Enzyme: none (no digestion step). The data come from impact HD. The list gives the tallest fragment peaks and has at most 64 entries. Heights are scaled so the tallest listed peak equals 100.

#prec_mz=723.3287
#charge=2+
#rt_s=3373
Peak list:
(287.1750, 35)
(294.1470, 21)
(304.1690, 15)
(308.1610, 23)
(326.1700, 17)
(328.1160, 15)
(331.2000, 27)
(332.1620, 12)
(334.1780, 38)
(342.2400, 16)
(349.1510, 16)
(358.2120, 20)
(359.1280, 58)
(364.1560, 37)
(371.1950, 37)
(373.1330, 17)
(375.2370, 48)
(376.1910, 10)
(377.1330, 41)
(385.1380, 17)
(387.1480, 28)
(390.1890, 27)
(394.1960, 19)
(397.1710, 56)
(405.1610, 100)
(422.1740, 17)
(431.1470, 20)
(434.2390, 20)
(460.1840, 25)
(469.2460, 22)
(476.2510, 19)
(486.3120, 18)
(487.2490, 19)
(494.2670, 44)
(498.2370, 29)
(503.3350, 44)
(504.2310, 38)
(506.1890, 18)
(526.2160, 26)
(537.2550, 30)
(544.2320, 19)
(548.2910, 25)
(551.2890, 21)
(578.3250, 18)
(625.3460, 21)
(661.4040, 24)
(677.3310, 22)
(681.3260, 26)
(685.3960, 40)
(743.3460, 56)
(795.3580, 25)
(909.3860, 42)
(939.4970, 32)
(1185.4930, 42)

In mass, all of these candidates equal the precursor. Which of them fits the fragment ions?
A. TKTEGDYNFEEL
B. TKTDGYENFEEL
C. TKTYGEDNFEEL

C
Matched fragment ions of the b and y series: 6 for A, 6 for B and 8 for C.

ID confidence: 0.99
Labelled peaks:
mz,ion
390.1890,y(3)
537.2550,y(4)
331.2000,b(3)
494.2670,b(4)
551.2890,b(5)
795.3580,b(7)
909.3860,b(8)
1185.4930,b(10)
476.2510,b(4)-H2O